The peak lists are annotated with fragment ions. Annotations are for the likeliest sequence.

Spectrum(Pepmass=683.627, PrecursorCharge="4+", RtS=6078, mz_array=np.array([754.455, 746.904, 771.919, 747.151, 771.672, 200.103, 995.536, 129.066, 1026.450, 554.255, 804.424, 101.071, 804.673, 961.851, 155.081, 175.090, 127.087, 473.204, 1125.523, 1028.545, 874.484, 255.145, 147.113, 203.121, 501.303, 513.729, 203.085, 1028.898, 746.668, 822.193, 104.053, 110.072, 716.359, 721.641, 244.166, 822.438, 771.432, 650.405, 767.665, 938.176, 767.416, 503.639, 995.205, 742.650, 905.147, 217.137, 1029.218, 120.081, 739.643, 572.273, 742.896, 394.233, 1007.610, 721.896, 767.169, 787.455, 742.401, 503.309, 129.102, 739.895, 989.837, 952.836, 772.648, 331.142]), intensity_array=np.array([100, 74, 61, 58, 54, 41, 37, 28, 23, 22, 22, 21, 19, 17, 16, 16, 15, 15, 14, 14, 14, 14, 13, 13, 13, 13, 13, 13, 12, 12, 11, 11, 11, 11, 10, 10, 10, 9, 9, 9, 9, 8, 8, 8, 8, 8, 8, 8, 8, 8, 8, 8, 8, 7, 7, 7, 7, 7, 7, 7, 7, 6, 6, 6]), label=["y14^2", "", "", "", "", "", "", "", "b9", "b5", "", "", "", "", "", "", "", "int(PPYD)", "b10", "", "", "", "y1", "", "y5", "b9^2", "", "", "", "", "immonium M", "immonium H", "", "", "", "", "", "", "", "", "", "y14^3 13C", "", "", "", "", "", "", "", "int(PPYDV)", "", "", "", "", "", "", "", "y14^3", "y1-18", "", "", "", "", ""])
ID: STEHVPPYDVVPSMRPIILVGPSLK
Match confidence: highly likely
Modifications: none | Formula: C125H203N31O35S | Calculated monoisotopic mass: 2730.4779 Da | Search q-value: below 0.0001 | Protein: Voltage-dependent L-type calcium channel subunit beta-1 (Cacnb1, Q8R3Z5) | Position in protein: 216-240

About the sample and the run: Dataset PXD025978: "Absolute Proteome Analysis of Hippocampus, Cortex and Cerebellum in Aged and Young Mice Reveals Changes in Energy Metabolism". The biological material was derived from Mus musculus. Digested with trypsin. Setup: Q Exactive HF, HCD.